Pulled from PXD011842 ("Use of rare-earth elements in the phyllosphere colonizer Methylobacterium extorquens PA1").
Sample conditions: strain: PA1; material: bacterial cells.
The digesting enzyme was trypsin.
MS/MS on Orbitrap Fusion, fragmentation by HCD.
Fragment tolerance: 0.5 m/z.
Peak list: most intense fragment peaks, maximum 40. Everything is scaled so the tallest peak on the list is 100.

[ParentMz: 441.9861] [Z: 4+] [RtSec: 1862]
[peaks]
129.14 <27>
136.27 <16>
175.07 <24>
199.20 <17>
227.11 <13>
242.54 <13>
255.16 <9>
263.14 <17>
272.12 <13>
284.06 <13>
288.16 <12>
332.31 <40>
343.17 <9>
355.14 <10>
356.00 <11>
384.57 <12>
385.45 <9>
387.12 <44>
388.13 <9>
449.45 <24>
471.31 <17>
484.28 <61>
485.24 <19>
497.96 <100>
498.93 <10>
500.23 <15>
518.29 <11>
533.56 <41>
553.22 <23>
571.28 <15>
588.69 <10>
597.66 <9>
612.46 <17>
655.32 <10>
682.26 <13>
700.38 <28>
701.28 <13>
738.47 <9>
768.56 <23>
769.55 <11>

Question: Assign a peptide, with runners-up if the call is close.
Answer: DRDPSEAPEGVKPVIR (high)

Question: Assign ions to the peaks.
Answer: y1 = 175.07 | y2 = 288.16 | y5 = 612.46 | y7 = 768.56 | y8^2+ = 449.45 | y9^2+ = 497.96 | y9^3+ = 332.31 | y10^2+ = 533.56 | b2 = 272.12 | b5 = 571.28 | b6 = 700.38 | b2-NH3 = 255.16 | b5-H2O = 553.22 | b6-H2O = 682.26 | b4^2+ or y4^2+ = 242.54 | b3 or y3 = 387.12 | y4 or b4 = 484.28 | b6 13C = 701.28 | y7 13C = 769.55